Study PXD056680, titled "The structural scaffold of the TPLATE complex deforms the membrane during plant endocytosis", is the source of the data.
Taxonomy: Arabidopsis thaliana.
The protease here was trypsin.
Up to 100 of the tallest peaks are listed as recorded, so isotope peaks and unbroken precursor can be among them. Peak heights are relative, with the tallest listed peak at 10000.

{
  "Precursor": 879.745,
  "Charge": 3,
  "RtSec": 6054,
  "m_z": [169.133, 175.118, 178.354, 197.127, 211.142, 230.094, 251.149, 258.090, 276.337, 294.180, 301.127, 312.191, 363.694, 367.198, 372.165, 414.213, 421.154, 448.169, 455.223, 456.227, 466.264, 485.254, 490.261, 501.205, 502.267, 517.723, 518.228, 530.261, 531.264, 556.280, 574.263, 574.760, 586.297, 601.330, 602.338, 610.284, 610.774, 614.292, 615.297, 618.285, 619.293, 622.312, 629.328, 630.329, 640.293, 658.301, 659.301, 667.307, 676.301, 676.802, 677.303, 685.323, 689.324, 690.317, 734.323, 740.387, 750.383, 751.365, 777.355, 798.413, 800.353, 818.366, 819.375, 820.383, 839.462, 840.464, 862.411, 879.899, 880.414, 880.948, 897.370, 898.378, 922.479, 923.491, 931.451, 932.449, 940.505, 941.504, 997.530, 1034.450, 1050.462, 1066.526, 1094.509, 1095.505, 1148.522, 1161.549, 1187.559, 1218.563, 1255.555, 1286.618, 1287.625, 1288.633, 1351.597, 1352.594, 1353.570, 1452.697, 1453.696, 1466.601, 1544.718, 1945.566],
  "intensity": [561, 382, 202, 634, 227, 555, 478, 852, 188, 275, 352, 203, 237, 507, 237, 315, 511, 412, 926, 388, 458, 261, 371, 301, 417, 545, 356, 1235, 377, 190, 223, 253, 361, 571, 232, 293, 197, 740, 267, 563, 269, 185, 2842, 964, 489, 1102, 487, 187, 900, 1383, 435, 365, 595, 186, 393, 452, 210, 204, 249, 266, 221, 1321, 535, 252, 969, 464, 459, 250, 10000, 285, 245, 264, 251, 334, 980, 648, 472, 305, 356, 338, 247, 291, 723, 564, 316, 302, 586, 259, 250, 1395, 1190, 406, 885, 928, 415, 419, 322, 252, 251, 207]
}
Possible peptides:
  VPPTAYPLTGSSDPC[Carbamidomethyl]YIEAYHLAD 98%
Elemental formula: C119H173N27O39S
Calculated mass: 2636.2105 Da
Explained intensity: 49%
Termini: one end was not made by the enzyme
Peak labels:
169.133 → a2
197.127 → b2
294.180 → b3
312.191 → int. PLT
367.198 → int. PPTA
372.165 → int. AYH
414.213 → int. YHL
421.154 → int. PC[Carbamidomethyl]Y
455.223 → y4
456.227 → y4 isotope
466.264 → b5
501.205 → int. EAYH
530.261 → int. PPTAY
531.264 → int. PPTAY isotope
601.330 → a6
602.338 → a6 isotope
618.285 → y5
619.293 → y5 isotope
629.328 → b6
630.329 → b6 isotope
676.301 → y11^2+
676.802 → y11^2+ isotope
677.303 → y11^2+ 2nd isotope
689.324 → y6
800.353 → y7-H2O
818.366 → y7
819.375 → y7 isotope
820.383 → y7 2nd isotope
839.462 → b8
840.464 → b8 isotope
931.451 → y8
932.449 → y8 isotope
940.505 → b9
941.504 → b9 isotope
997.530 → b10
1094.509 → y9
1095.505 → y9 isotope
1286.618 → b13
1287.625 → b13 isotope
1288.633 → b13 2nd isotope
1351.597 → y11
1352.594 → y11 isotope